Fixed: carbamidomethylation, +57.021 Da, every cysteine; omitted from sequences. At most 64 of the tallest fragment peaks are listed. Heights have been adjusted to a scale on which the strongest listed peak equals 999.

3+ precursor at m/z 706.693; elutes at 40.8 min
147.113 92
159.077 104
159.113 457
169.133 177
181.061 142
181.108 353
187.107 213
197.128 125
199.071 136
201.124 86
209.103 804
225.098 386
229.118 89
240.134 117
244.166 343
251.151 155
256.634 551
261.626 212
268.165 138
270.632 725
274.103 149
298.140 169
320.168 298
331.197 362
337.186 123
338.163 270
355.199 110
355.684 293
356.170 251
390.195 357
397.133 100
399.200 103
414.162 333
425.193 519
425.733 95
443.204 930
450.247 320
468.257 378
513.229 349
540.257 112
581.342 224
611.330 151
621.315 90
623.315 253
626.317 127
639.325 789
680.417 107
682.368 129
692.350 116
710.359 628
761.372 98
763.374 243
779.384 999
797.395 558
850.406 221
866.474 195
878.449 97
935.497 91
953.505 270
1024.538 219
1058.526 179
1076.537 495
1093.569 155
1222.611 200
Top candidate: HAFSPVASVES[Dehydrated]ASGEVLHSPK (confidence 0.85); else anything else (confidence 0.15)
Modified residues: dehydration on S11
Calculated mass: 2117.0542 Da
Explained intensity: 81%
Cleavages seen: 17 of 20
Precursor neutral mass: 2117.057 Da
Peak assignments:
147.113 92 y1
159.077 104 internal AS
159.113 457 internal SV-CO
169.133 177 internal PV-CO
181.061 142 internal ES[Dehydrated]-H2O
181.108 353 a2
187.107 213 internal SV
197.128 125 internal PV
199.071 136 internal ES[Dehydrated]
201.124 86 internal VE-CO
209.103 804 b2
225.098 386 internal HS
229.118 89 internal VE
240.134 117 ?
244.166 343 y2
251.151 155 internal LH
256.634 551 ?
261.626 212 b5-H2O^2
268.165 138 internal PVA
270.632 725 b5^2
274.103 149 internal SGE
298.140 169 internal VES[Dehydrated]
320.168 298 b6^2
331.197 362 y3
337.186 123 ?
338.163 270 b3-H2O
355.199 110 internal SPVA
355.684 293 b7^2
356.170 251 b3
390.195 357 b8-H2O^2
397.133 100 ?
399.200 103 b8^2
414.162 333 ?
425.193 519 b4-H2O
425.733 95 ?
443.204 930 b4
450.247 320 y4-H2O
468.257 378 y4
513.229 349 ?
540.257 112 b5
581.342 224 y5
611.330 151 a6
621.315 90 b6-H2O
623.315 253 ?
626.317 127 ?
639.325 789 b6
680.417 107 ?
682.368 129 a7
692.350 116 b7-H2O
710.359 628 b7
761.372 98 ?
763.374 243 ?
779.384 999 b8-H2O
797.395 558 b8
850.406 221 ?
866.474 195 y8
878.449 97 b9-H2O
935.497 91 y9-H2O
953.505 270 y9
1024.538 219 y10
1058.526 179 ?
1076.537 495 ?
1093.569 155 y11
1222.611 200 y12

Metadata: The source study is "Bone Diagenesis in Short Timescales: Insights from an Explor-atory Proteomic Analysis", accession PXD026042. Sample from Rattus rattus. The sample: material: limb bone; extract: acid-insoluble guanidine hydrochloride extract. Proteins were digested with trypsin. The mass spectrometer used for acquisition was Q Exactive HF.